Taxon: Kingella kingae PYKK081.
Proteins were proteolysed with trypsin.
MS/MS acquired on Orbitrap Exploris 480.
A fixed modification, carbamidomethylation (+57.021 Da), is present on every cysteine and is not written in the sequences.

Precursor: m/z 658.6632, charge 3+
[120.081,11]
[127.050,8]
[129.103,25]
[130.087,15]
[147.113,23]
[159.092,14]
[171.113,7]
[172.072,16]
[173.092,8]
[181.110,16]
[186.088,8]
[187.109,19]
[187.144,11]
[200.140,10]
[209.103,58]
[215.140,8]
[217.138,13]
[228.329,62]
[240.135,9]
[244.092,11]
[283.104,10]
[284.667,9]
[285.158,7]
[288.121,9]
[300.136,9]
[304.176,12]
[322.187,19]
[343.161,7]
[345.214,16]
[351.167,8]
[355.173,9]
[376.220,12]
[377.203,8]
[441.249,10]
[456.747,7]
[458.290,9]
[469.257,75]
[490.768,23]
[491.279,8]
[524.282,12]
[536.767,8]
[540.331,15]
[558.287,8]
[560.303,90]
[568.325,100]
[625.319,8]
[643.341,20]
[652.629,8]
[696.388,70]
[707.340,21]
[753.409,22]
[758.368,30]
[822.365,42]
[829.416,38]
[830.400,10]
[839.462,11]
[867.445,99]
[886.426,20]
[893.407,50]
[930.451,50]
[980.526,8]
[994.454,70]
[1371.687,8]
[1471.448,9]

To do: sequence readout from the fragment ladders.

The uncharged mass of the precursor at m/z 658.6632 (3+) is 1972.968 Da.

y series, read from the C-terminus, beginning at water plus a proton (19.018):
y1 147.113: +128.095 = K
y(n) 376.220: +229.107 = a gap (could be Q + T, in either order)
y(n) 560.303: +184.083 = a gap (could be P + S, in either order)
y(n) 707.340: +147.037 = M(+15.99)
y(n) 822.365: +115.025 = D
y(n) 893.407: +71.042 = A
y(n) 994.454: +101.047 = T
Gap from the last y ion to MH+: 979.52 = unidentified residues

With a proton (1.007) as the starting point, the b ladder from the N-terminus reads:
b2 209.103: +208.096 = a gap (could be A + H, in either order)
b3 322.187: +113.084 = L/I
b4 469.257: +147.070 = F
b5 568.325: +99.068 = V
b6 696.388: +128.063 = Q
b7 753.409: +57.021 = G
b8 867.445: +114.036 = N
b9 980.526: +113.081 = L/I

The steps fix [208.096 Da]LFVQGNLTADM[+15.9949][184.083 Da][229.107 Da]K, where a mass stands for residues that they leave open. Any L could be I.

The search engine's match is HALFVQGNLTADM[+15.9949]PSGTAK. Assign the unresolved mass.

208.096 = HA (calculated 208.096)
184.083 = PS (calculated 184.085)
229.107 = GTA (calculated 229.106)
Calculated mass 1972.968 Da; observed 1972.968 Da.

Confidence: 0.99
Assigned peaks: 568.325 is b(5), 867.445 is b(8), 560.303 is y(6), 469.257 is b(4), 696.388 is b(6), 994.454 is y(10), 209.103 is b(2), 893.407 is y(9), 930.451 is y(10)-CH4SO, 822.365 is y(8), 758.368 is y(8)-CH4SO, 129.103 is y(1)-H2O, 147.113 is y(1), 490.768 is b(9)²⁺, 753.409 is b(7), 707.340 is y(7), 643.341 is y(7)-CH4SO, 322.187 is b(3), 181.110 is a(2), 172.072 is internal-GN, 130.087 is y(1)-NH3, 540.331 is a(5), 304.176 is b(3)-H2O, 376.220 is y(4), 120.081 is Imm-F, 187.144 is internal-LT-CO, 200.140 is y(2)-H2O, 284.667 is b(5)²⁺, 288.121 is internal-TAD, 980.526 is b(9), 625.319 is b(12)-H2O²⁺, 173.092 is internal-TA, 377.203 is b(7)²⁺, 186.088 is internal-QG, 215.140 is internal-LT, 343.161 is internal-PSGT, 285.158 is internal-VQG